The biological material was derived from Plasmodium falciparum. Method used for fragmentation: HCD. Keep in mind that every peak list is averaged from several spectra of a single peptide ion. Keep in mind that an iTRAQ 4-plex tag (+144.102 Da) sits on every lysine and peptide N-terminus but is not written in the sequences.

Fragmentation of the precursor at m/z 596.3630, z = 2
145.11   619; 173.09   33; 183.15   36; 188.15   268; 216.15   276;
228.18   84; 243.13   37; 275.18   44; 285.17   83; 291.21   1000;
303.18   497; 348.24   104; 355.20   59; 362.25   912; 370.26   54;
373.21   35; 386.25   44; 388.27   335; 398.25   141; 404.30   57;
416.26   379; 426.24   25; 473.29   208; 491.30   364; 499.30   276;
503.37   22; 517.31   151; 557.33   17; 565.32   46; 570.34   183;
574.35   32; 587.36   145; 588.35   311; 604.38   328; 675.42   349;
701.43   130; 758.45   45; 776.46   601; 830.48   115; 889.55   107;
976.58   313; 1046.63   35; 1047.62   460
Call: ASITALEAK 99%
Calculated monoisotopic mass: 1190.7114 Da
Share of listed intensity explained: 89%
Backbone bonds with an ion: 8 of 8
Order taken from the database: none
Fragment annotation: 145.11 = whole tag | 173.09 = internal TA | 188.15 = a(1) | 216.15 = b(1) | 243.13 = internal LE | 275.18 = a(2) | 285.17 = b(2)-H2O | 291.21 = y(1) | 303.18 = b(2) | 362.25 = y(2) | 373.21 = internal SITA | 388.27 = a(3) | 398.25 = b(3)-H2O | 416.26 = b(3) | 473.29 = y(3)-H2O | 491.30 = y(3) | 499.30 = b(4)-H2O | 517.31 = b(4) | 570.34 = b(5)-H2O | 587.36 = p-H2O++ | 588.35 = b(5) | 604.38 = y(4) | 675.42 = y(5) | 701.43 = b(6) | 758.45 = y(6)-H2O | 776.46 = y(6) | 830.48 = b(7) | 889.55 = y(7) | 976.58 = y(8)